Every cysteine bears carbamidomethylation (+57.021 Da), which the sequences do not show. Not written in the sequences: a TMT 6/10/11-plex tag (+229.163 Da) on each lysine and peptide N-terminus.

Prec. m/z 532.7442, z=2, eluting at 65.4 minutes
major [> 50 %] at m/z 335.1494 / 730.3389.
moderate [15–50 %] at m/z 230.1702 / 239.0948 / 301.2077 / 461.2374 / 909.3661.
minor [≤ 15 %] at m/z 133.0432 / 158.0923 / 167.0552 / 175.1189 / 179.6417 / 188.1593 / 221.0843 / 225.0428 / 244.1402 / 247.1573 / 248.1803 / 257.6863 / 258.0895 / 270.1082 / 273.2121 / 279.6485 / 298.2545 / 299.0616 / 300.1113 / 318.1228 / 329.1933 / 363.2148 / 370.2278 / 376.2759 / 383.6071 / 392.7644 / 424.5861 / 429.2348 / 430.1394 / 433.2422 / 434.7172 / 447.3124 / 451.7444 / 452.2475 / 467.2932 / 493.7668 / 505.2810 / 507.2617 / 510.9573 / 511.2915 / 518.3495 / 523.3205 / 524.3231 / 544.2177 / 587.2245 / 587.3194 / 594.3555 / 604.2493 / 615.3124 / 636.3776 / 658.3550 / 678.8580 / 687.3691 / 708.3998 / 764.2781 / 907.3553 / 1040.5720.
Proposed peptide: ACPGDCR 98%
Modified residues: only the fixed ones
Theoretical neutral mass: 1063.4742 Da
Mass error: -0.3 ppm
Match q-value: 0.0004
Source protein: Tenascin-X (TNXB, P22105)
Assigned peaks: y1 +R = 175.1189; y2 +C = 335.1494; y5 +PGD = 604.2493; y6 +C = 764.2781; b1 +A = 301.2077; b2 +C = 461.2374; b4 +PG = 615.3124; b5 +D = 730.3389; y1-NH3 = 158.0923; y2-NH3 = 318.1228; y5-NH3 = 587.2245; a1 = 273.2121; a2 = 433.2422; a4 = 587.3194; int CP = 258.0895; int PGD = 270.1082; int CPGD = 430.1394; imm. C(cam) = 133.0432; whole tag = 230.1702

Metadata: Sample source (organism): Homo sapiens. Sample conditions: material: lung tissue; clinical group: never-smoker lung adenocarcinoma without EGFR or ALK alteration; extract: tryptic peptides, high-pH reversed-phase fraction, global proteome; fraction: 16. Digestion was done with trypsin. MS/MS on Q Exactive, fragmentation by HCD.